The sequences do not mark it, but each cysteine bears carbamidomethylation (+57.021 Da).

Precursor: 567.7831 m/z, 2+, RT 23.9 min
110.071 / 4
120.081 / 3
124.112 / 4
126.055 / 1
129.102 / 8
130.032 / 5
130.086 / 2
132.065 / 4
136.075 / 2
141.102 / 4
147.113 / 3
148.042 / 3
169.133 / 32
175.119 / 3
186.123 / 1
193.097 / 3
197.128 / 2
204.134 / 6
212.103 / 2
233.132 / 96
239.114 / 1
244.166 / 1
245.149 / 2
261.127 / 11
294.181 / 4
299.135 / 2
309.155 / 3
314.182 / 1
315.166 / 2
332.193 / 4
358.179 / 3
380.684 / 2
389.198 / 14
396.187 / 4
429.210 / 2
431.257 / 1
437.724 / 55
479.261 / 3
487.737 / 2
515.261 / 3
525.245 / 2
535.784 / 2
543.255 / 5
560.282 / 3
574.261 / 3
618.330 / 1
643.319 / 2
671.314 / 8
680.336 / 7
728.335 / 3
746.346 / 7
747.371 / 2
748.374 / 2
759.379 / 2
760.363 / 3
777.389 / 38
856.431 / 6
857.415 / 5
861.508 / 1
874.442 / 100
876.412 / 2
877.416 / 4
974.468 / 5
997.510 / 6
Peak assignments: 147.113: y1 +K | 204.134: y2 +G | 332.193: y3 +Q | 479.261: y4 +F | 680.336: y6 +NS | 777.389: y7 +P | 389.198: y7++ | 874.442: y8 +P | 437.724: y8++ | 261.127: b2 +M(+15.99)L | 358.179: b3 +P | 129.102: y1-H2O | 130.086: y1-NH3 | 186.123: y2-H2O | 314.182: y3-H2O | 315.166: y3-NH3 | 759.379: y7-H2O | 760.363: y7-NH3 | 380.684: y7-NH3++ | 856.431: y8-H2O | 857.415: y8-NH3 | 429.210: y8-NH3++ | 197.128: b2-CH4SO | 294.181: b3-CH4SO | 233.132: a2 | 535.784: p-CH4SO++ | 212.103: int PN | 299.135: int PNS | 309.155: int PPN | 396.187: int PPNS | 543.255: int PPNSF | 574.261: int PNSFQ | 671.314: int PPNSFQ | 120.081: immonium F
Proposed peptide: M(+15.99)LPPNSFQGK
Probability correct: 99%
PTMs: oxidation on M1
Calculated mass: 1133.5539 Da
Bond coverage: 7 of 9
From protein: 2,4-dienoyl-CoA reductase [(3E)-enoyl-CoA-producing], mitochondrial (DECR1, Q16698)
Protein positions: 51-60
Organism: Homo sapiens

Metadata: The analysed material came from Homo sapiens. The sample: clinical group: histologically normal; time: adult; material: liver; extract: basic reversed-phase peptide fractionation; method: basic reversed-phase fractionation, LTQ Orbitrap Velos; fraction: 22. MS2 fragmentation method: HCD.